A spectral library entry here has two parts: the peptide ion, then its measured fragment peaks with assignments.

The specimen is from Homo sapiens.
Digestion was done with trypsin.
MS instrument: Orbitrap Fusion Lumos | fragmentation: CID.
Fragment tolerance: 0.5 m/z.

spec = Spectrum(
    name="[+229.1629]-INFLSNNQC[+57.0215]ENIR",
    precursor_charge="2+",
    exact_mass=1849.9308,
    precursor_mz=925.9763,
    ions=[(288.23, 16, "y2"), (315.22, 23, "a1"), (343.35, 22, "b1"), (402.30, 20, "y3"), (457.28, 54, "b2"), (458.18, 14, "b2 isotope"), (531.26, 12, "y4"), (576.32, 27, "a3"), (577.29, 14), (604.30, 65, "b3"), (605.30, 22, "b3 isotope"), (691.36, 13, "y5"), (692.43, 13), (717.47, 74, "b4"), (718.37, 38, "b4 isotope"), (804.52, 29, "b5"), (805.43, 12, "b5 isotope"), (813.54, 32), (872.94, 1000), (873.83, 44), (880.94, 27), (890.35, 14), (894.47, 31), (895.51, 13), (896.42, 18), (897.35, 17), (903.66, 16), (905.55, 22), (908.60, 41), (909.43, 21), (917.89, 146, "precursor-NH3 2+"), (918.76, 13), (1032.60, 20, "b7"), (1033.63, 15, "b7 isotope"), (1035.58, 20), (1048.52, 25), (1050.87, 14), (1117.51, 13), (1134.48, 58, "y9"), (1135.46, 92), (1160.61, 19, "b8"), (1161.58, 26), (1213.37, 13), (1218.90, 18), (1247.63, 28, "y10"), (1248.53, 74), (1395.64, 38), (1449.64, 13), (1450.70, 36), (1457.75, 27), (1465.63, 17), (1492.73, 19), (1508.60, 23, "y12"), (1509.65, 108), (1510.61, 13), (1564.59, 18), (1622.74, 27), (1676.74, 14), (1677.77, 32), (1693.69, 42), (1694.72, 56), (1695.85, 29), (1696.77, 39), (1697.65, 28)]
)
Certainty: 0.99

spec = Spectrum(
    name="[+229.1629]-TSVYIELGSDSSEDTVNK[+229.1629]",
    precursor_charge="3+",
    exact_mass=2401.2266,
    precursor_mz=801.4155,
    ions=[(376.25, 184, "y1"), (444.28, 52), (473.26, 78, "y2-NH3"), (489.41, 73), (490.33, 609, "y2"), (517.32, 55, "b3"), (546.82, 77), (589.34, 122, "y3"), (657.52, 78), (680.34, 66, "b4"), (682.56, 50), (686.47, 52), (688.23, 63), (690.48, 87, "y4"), (691.35, 117, "b11 2+"), (701.35, 115), (716.58, 45), (723.29, 50), (725.98, 87, "b12-H2O 2+"), (736.35, 56), (737.38, 48), (740.59, 44), (744.43, 81), (757.32, 46), (760.38, 46), (761.46, 47), (765.50, 226), (766.37, 91), (768.42, 208), (769.46, 385), (771.45, 139), (772.39, 76), (777.42, 50), (779.39, 66), (780.46, 101), (781.41, 65), (783.46, 237), (784.46, 89), (785.53, 106), (787.40, 119, "y5-H2O"), (789.59, 262), (790.28, 60), (792.30, 87), (793.19, 124), (863.36, 45), (889.38, 48), (896.71, 50), (898.39, 125, "b15-H2O 2+"), (907.46, 249, "b15 2+"), (922.47, 149, "b6"), (934.48, 89, "y6"), (944.62, 47), (945.39, 71), (947.98, 1000, "b16-H2O 2+"), (949.40, 56), (956.96, 107, "b16 2+"), (963.91, 49), (1004.80, 49), (1013.94, 99, "b17 2+"), (1021.49, 61, "y7"), (1035.59, 162, "b7"), (1092.53, 65, "b8"), (1123.60, 107), (1158.55, 86)]
)
Certainty: 0.99